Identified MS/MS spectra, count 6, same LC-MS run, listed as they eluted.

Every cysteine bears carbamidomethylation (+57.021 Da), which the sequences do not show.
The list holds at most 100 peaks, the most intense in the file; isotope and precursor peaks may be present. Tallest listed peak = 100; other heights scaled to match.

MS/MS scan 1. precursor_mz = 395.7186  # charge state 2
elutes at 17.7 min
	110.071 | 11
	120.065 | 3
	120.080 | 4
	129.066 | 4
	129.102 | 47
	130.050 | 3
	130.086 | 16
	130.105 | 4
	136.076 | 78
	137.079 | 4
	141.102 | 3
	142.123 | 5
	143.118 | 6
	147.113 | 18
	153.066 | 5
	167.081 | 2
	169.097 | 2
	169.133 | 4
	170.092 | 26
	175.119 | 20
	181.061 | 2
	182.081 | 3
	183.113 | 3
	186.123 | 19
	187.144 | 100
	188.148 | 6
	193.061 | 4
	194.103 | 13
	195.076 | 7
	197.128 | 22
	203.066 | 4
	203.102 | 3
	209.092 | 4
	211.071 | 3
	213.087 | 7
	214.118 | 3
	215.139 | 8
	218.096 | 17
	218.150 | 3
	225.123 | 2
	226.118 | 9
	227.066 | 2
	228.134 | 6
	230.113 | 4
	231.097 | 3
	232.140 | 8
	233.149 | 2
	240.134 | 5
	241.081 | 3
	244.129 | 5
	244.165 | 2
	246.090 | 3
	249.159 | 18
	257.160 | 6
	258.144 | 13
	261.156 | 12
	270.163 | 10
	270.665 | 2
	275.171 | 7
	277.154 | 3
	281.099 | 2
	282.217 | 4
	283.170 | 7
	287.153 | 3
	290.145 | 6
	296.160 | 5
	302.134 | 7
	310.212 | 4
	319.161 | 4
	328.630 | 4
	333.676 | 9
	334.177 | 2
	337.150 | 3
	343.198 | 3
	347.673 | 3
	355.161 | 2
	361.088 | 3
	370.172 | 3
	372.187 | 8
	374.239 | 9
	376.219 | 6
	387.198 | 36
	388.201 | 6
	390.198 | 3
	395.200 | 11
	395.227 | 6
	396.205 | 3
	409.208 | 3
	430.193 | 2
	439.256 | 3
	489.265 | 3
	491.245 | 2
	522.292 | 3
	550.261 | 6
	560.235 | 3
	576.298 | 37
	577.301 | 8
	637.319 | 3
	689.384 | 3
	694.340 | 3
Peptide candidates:
1) TISDVQK: confident
Assignments:
147.113,y1
275.171,y2
374.239,y3
489.265,y4
576.298,y5
689.384,y6
215.139,b2
129.102,y1-H2O
130.086,y1-NH3
257.160,y2-H2O
258.144,y2-NH3
197.128,b2-H2O
187.144,a2
302.134,internal-SDV
430.193,internal-SDVQ
130.105,y1-H2O 13C
188.148,a2 13C
577.301,y5 13C

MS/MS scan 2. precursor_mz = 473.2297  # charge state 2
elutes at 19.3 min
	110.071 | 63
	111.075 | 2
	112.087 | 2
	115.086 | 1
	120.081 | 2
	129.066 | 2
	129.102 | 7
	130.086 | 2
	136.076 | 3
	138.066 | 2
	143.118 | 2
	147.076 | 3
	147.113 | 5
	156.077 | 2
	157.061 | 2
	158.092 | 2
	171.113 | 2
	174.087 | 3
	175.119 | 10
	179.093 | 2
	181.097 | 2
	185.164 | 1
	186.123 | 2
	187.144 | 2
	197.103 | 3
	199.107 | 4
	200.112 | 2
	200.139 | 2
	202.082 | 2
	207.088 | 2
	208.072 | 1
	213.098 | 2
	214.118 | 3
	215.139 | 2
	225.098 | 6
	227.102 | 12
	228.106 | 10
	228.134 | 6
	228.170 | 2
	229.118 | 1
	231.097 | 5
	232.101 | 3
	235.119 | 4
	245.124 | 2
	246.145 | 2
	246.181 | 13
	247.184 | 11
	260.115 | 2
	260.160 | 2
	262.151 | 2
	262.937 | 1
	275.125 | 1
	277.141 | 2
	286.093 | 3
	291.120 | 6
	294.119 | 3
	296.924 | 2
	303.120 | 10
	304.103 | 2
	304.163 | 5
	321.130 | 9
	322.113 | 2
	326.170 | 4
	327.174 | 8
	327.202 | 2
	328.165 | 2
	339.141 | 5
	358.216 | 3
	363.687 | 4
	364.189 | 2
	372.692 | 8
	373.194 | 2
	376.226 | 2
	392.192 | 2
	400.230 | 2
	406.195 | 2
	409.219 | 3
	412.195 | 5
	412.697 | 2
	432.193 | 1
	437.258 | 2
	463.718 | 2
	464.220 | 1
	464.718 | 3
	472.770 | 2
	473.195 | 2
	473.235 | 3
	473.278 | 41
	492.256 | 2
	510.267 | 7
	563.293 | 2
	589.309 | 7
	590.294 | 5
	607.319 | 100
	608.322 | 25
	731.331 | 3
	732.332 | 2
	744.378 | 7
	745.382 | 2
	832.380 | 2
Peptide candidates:
1) NSHPTFSR: confident
Assignments:
175.119,y1
262.151,y2
409.219,y3
510.267,y4
607.319,y5
304.163,y5^2
744.378,y6
372.692,y6^2
202.082,b2
339.141,b3
158.092,y1-NH3
245.124,y2-NH3
392.192,y3-NH3
492.256,y4-H2O
589.309,y5-H2O
590.294,y5-NH3
363.687,y6-H2O^2
321.130,b3-H2O
322.113,b3-NH3
174.087,a2
464.718,precursor-NH3^2
171.113,internal-PT-CO
181.097,internal-PT-H2O
197.103,internal-SH-CO
199.107,internal-PT
207.088,internal-SH-H2O
225.098,internal-SH
235.119,internal-HP
110.071,immonium H
112.087,immonium R-NH3
120.081,immonium F
111.075,immonium H 13C
200.112,internal-PT 13C
364.189,y6-H2O^2 13C
373.194,y6^2 13C
608.322,y5 13C
745.382,y6 13C

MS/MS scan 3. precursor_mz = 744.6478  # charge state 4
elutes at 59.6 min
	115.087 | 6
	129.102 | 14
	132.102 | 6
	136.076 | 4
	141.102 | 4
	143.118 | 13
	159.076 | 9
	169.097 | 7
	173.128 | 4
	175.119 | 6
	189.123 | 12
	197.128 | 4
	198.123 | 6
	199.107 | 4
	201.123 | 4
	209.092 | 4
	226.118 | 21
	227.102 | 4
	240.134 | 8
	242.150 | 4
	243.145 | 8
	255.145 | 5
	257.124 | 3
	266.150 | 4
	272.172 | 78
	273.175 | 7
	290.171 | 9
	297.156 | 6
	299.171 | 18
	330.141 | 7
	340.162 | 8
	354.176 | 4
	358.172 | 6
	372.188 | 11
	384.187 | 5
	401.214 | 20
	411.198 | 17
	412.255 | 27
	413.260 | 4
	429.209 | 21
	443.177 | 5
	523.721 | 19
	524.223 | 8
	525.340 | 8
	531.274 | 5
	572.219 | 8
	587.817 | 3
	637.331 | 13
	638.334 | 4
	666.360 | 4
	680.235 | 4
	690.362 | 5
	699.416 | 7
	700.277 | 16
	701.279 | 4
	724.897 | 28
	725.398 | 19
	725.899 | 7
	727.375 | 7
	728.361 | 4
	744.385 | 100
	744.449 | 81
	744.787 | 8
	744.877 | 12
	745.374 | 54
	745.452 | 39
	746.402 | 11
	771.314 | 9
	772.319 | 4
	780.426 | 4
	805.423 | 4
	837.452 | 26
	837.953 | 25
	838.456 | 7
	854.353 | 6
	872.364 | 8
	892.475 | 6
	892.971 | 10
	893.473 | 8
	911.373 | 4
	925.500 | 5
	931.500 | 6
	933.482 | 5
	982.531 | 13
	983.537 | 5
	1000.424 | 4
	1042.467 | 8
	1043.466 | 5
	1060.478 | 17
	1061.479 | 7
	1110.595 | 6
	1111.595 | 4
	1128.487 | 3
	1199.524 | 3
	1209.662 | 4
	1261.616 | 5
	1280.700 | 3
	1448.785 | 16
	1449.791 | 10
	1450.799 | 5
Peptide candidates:
1) NKEPPAPAQQLQPQPAAVQGPEPARVEK: confident
Assignments:
699.416,y6
982.531,y9
1110.595,y10
1209.662,y11
1280.700,y12
1448.785,y14
724.897,y14^2
837.452,y16^2
780.426,y22^3
243.145,b2
372.188,b3
637.331,b6
805.423,b8
933.482,b9
531.274,b10^2
587.817,b11^2
129.102,y1-H2O
892.475,y17-H2O^2
892.971,y17-NH3^2
226.118,b2-NH3
354.176,b3-H2O
240.134,internal-APA
242.150,internal-AAV
266.150,internal-PPA
297.156,internal-PAQ
299.171,internal-AVQ
666.360,internal-PAQQLQ
638.334,b6 13C
725.398,y14^2 13C
725.899,y14^2 13C2
837.953,y16^2 13C
838.456,y16^2 13C2
893.473,y17-NH3^2 13C
983.537,y9 13C
1111.595,y10 13C
1449.791,y14 13C
1450.799,y14 13C2

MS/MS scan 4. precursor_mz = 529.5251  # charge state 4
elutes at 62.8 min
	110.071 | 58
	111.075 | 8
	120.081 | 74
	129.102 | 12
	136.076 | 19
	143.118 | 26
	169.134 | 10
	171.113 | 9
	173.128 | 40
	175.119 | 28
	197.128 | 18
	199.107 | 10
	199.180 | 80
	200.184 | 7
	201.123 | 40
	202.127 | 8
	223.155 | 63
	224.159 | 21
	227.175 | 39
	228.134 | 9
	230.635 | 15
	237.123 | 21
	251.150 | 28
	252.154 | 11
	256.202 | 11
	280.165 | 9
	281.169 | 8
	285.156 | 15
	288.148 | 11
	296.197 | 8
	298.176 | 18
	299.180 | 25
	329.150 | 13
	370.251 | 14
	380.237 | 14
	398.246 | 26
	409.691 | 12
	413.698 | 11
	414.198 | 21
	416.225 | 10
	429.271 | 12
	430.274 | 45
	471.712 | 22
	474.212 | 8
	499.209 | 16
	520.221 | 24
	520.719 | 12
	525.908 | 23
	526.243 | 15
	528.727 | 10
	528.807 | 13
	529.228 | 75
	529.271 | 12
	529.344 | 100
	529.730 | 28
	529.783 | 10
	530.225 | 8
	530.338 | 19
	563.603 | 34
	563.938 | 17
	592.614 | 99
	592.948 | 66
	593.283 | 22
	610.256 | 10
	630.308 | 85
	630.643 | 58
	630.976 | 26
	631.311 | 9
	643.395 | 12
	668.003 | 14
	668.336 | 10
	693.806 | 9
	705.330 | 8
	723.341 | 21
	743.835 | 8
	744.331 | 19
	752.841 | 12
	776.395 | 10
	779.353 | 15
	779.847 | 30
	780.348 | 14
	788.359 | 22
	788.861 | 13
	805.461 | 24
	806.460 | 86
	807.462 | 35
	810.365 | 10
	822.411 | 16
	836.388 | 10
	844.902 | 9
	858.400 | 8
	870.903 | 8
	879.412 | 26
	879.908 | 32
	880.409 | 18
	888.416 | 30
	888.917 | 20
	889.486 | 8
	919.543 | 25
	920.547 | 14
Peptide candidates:
1) ILISLATGNREEGGEDRER: confident
Assignments:
175.119,y1
230.635,y3^2
288.148,y4^2
409.691,y7^2
474.212,y8^2
752.841,y13^2
788.359,y14^2
525.908,y14^3
844.902,y15^2
563.603,y15^3
888.416,y16^2
592.614,y16^3
630.308,y17^3
668.003,y18^3
227.175,b2
744.331,y6-NH3
693.806,y12-NH3^2
743.835,y13-H2O^2
779.353,y14-H2O^2
779.847,y14-NH3^2
836.388,y15-NH3^2
879.412,y16-H2O^2
879.908,y16-NH3^2
199.180,a2
200.184,a2 13C
526.243,y14^3 13C
563.938,y15^3 13C
592.948,y16^3 13C
593.283,y16^3 13C2
630.643,y17^3 13C
630.976,y17^3 13C2
631.311,y17^3 13C3
668.336,y18^3 13C
780.348,y14-NH3^2 13C
788.861,y14^2 13C
880.409,y16-NH3^2 13C
888.917,y16^2 13C

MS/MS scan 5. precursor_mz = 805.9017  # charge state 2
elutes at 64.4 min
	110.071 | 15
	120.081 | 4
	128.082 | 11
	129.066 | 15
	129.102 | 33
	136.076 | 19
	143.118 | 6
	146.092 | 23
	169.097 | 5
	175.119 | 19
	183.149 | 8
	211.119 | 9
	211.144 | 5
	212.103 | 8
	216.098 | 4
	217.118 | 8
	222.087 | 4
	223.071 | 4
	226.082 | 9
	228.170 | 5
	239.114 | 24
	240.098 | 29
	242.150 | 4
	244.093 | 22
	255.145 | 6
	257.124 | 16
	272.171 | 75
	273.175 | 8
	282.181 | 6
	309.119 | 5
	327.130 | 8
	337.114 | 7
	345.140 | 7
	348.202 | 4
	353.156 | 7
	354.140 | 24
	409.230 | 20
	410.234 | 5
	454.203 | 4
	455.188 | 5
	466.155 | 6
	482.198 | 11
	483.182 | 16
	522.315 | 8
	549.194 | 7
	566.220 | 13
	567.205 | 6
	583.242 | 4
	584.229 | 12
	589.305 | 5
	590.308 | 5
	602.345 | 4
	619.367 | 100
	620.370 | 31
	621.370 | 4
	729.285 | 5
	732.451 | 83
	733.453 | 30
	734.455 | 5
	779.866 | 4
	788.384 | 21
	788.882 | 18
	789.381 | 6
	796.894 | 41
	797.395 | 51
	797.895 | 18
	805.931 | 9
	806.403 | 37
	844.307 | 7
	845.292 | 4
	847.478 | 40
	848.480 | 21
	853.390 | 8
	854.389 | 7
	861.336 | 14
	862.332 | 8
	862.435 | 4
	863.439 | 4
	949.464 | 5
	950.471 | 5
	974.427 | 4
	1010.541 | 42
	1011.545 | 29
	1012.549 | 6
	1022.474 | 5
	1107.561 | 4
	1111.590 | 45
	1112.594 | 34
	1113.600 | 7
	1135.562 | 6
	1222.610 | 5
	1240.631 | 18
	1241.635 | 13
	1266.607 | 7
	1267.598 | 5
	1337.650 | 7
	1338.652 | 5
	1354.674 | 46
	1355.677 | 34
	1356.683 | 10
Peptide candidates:
1) QQNETYDLPLHPR: confident
Assignments:
175.119,y1
272.171,y2
409.230,y3
522.315,y4
619.367,y5
732.451,y6
847.478,y7
1010.541,y8
1111.590,y9
1240.631,y10
1354.674,y11
257.124,b2
255.145,y2-NH3
602.345,y5-NH3
1222.610,y10-H2O
1337.650,y11-NH3
239.114,b2-H2O
240.098,b2-NH3
353.156,b3-H2O
354.140,b3-NH3
482.198,b4-H2O
483.182,b4-NH3
583.242,b5-H2O
584.229,b5-NH3
861.336,b7-H2O
974.427,b8-H2O
796.894,precursor-H2O^2
183.149,internal-LP-CO
211.144,internal-LP
216.098,internal-NE-CO
226.082,internal-NE-H2O
244.093,internal-NE
327.130,internal-NET-H2O
345.140,internal-NET
348.202,internal-PLH
110.071,immonium H
136.076,immonium Y
273.175,y2 13C
410.234,y3 13C
620.370,y5 13C
621.370,y5 13C2
733.453,y6 13C
734.455,y6 13C2
797.395,precursor-H2O^2 13C
797.895,precursor-H2O^2 13C2
848.480,y7 13C
862.332,b7-H2O 13C
1011.545,y8 13C
1012.549,y8 13C2
1112.594,y9 13C
1113.600,y9 13C2
1241.635,y10 13C
1338.652,y11-NH3 13C
1355.677,y11 13C
1356.683,y11 13C2

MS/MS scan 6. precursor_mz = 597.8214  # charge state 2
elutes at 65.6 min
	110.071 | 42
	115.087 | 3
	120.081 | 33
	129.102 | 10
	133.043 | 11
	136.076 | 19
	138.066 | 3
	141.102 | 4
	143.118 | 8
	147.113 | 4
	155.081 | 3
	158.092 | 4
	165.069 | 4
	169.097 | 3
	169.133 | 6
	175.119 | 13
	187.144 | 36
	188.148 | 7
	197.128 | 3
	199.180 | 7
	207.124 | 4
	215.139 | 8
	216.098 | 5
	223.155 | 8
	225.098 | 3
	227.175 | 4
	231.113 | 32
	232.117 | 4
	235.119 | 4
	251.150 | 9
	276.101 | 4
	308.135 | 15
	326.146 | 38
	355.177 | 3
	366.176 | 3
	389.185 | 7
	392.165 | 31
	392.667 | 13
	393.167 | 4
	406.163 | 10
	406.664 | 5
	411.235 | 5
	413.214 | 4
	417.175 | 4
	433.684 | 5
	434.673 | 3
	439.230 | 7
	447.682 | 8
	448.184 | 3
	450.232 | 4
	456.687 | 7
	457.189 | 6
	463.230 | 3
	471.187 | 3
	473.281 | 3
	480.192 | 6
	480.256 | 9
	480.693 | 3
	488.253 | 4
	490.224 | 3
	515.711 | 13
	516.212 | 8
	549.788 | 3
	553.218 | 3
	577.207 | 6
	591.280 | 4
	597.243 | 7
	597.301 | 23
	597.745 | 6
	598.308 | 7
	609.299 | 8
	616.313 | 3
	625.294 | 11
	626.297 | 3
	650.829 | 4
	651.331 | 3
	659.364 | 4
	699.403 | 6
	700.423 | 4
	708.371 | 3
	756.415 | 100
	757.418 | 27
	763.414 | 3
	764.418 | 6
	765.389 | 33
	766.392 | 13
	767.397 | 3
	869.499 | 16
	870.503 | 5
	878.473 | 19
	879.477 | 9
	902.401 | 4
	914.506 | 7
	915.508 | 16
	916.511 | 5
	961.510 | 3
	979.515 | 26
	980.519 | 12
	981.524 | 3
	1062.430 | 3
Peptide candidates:
1) TSHLPWAVAGR: confident
Assignments:
175.119,y1
473.281,y5
659.364,y6
756.415,y7
869.499,y8
326.146,b3
439.230,b4
158.092,y1-NH3
308.135,b3-H2O
411.235,a4
355.177,internal-PWA
110.071,immonium H
757.418,y7 13C
870.503,y8 13C

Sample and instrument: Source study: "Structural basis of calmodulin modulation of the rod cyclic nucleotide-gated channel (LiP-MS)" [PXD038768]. Sample from Bos taurus. Limited proteolysis coupled to mass spectrometry (LiP-MS) was used to map structural changes in the rod cyclic nucleotide-gated channel when it binds calmodulin, directly in native bovine rod outer segment membranes. Membrane suspensions were incubated with increasing amounts of calmodulin (0-3 ug) and briefly digested with proteinase K (LiP), or mock-treated with water as trypsin-only controls, in quadruplicates. The proteins had been digested by trypsin. Fragmentation was carried out by HCD, with Orbitrap Exploris 480 as the instrument.